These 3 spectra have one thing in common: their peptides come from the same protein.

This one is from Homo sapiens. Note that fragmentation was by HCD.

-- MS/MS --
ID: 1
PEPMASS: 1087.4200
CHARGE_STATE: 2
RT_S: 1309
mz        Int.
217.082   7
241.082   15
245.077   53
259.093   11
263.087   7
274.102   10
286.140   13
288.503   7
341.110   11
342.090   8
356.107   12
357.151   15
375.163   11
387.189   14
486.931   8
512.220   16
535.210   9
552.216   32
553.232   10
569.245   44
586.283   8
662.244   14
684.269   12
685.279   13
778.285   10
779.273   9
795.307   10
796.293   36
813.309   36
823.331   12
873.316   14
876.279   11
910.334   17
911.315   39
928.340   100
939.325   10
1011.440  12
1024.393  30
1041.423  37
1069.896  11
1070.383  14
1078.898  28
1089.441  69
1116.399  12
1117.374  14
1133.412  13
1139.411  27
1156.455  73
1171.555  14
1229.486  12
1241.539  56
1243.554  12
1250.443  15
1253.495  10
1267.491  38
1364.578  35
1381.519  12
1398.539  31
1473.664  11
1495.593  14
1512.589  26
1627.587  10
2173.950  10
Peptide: IGDTC(cam)DNNQDIDEDGHQNN
Probability: 0.99
Labelled peaks: internal DT 217.082, internal DE 245.077, internal GDT 274.102, b3 286.140, y3-H2O 357.151, y3 375.163, b4 387.189, y4 512.220, y5-NH3 552.216, y5 569.245, b6 662.244, y6 684.269, y7-H2O 795.307, y7-NH3 796.293, y7 813.309, b8-NH3 873.316, y8-H2O 910.334, y8-NH3 911.315, y8 928.340, y9-NH3 1024.393, y9 1041.423, prec-NH3^2 1078.898, b10-NH3 1116.399, b10 1133.412, y10-NH3 1139.411, y10 1156.455, b11-NH3 1229.486, y11-NH3 1267.491, y12-NH3 1381.519, y12 1398.539, y13-NH3 1495.593, y13 1512.589

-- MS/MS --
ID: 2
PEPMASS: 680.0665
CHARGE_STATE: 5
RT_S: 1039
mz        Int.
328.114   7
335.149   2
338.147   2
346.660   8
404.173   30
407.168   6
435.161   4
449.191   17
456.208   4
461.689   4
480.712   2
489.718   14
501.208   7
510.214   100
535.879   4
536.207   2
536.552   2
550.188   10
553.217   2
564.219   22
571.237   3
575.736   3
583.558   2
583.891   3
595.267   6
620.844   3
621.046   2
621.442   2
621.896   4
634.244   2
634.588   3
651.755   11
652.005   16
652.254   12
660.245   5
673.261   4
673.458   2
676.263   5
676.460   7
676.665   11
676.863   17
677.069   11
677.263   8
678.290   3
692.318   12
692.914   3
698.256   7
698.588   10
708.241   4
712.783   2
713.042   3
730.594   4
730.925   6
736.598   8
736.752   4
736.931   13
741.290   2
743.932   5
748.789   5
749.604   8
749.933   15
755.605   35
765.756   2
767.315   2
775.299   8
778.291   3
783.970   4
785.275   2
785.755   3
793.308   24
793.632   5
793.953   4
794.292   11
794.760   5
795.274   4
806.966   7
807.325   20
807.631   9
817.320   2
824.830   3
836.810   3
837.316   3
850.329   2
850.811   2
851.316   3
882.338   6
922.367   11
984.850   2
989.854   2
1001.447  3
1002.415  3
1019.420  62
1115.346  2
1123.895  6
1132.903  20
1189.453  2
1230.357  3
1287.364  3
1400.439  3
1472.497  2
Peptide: (pyro)-QADHDKDGKGDAC(cam)DHDDDNDGIPDDKDNC(cam)R
Probability: 0.99
Labelled peaks: internal PDD 328.114, y2 335.149, y5-NH3^2 338.147, y5^2 346.660, y6^2 404.173, a4 407.168, b4 435.161, y3 449.191, internal PDDK 456.208, y7^2 461.689, b9-H2O^2 480.712, b9^2 489.718, y8-H2O^2 501.208, y8^2 510.214, b5 550.188, y4 564.219, internal PDDKD 571.237, b11^2 575.736, b16^3 583.558, b16^3+i 583.891, y10^2 595.267, b17^3 621.896, y16^3 634.244, b18^3 660.245, prec-H2O^5 676.460, prec-NH3^5 676.665, prec-NH3^5+i 676.863, prec-NH3^5+2i 677.069, b6 678.290, y5 692.318, b19^3 698.256, b19^3+i 698.588, b20^3 736.598, b20^3+i 736.931, b14^2 748.789, b21^3 755.605, y13^2 767.315, b7-H2O 775.299, b7 793.308, y21^3 806.966, b15^2 817.320, y14^2 824.830, b8 850.329, y15^2 882.338, y7 922.367, b18^2 989.854, y8 1019.420, b21-H2O^2 1123.895, b21^2 1132.903, b22^2 1189.453

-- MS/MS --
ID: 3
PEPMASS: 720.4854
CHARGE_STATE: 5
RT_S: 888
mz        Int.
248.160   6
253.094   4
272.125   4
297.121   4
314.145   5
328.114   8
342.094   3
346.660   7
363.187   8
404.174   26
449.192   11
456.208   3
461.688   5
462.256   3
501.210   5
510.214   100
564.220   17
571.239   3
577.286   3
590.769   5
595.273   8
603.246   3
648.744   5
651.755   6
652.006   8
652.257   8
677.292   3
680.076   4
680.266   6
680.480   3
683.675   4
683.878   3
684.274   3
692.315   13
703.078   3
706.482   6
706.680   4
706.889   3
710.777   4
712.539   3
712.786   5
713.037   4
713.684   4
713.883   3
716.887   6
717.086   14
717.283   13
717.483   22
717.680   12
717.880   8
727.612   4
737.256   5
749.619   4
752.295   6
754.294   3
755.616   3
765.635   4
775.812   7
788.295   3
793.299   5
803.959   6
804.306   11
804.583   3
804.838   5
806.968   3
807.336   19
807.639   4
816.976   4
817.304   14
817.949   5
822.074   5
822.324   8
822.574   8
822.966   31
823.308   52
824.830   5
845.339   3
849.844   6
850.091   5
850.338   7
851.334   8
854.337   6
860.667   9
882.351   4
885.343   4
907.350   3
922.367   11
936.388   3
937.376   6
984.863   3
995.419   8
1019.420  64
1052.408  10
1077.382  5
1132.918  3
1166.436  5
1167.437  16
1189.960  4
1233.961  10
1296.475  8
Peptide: ANQADHDKDGKGDAC(cam)DHDDDNDGIPDDKDNC(cam)R
Probability: 0.99
Labelled peaks: internal DH 253.094, b3-NH3 297.121, b3 314.145, internal PDD 328.114, y5^2 346.660, y6^2 404.174, y3 449.192, internal PDDK 456.208, y7^2 461.688, y8-H2O^2 501.210, y8^2 510.214, y4 564.220, internal PDDKD 571.239, b11^2 590.769, y10^2 595.273, y5 692.315, prec-H2O^5 716.887, prec-NH3^5 717.086, prec-NH3^5+i 717.283, prec-NH3^5+2i 717.483, prec-NH3^5+3i 717.680, b20^3 727.612, y19^3 749.619, b7 752.295, b21^3 765.635, b22^3 803.959, y21^3 806.968, y6 807.336, b23^3 822.966, b23^3+i 823.308, y14^2 824.830, b16^2 849.844, b24^3 860.667, y15^2 882.351, y7 922.367, b9 995.419, y8 1019.420, b23^2 1233.961

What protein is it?
Thrombospondin-1 (THBS1, P07996).

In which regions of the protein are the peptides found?
IGDTCDNNQDIDEDGHQNN (852-870), ANQADHDKDGKGDACDHDDDNDGIPDDKDNCR (880-911), QADHDKDGKGDACDHDDDNDGIPDDKDNCR (882-911).

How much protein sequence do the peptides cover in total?
The peptides include 51 of the 1170 residues of the protein (4%).